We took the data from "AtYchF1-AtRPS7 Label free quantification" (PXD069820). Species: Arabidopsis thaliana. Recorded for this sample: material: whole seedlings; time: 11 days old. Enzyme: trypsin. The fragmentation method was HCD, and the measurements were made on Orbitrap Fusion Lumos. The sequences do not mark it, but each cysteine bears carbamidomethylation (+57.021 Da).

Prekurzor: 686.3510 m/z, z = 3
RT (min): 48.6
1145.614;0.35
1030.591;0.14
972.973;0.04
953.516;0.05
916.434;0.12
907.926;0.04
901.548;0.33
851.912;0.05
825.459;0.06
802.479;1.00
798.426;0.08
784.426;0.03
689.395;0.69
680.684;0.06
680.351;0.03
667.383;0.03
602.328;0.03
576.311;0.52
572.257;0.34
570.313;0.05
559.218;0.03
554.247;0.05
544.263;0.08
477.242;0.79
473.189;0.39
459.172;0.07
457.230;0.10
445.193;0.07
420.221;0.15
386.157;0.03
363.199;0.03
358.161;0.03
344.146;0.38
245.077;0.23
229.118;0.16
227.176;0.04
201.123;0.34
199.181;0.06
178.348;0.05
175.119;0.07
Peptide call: QGFQDLGASSLQSAHELLR (60%)
Marked peaks:
- y1, 175.119
- b5-NH3, 559.218
- y5, 667.383
- parent-H2O+++, 680.351
- parent-NH3+++, 680.684
- y7, 825.459
- y8, 953.516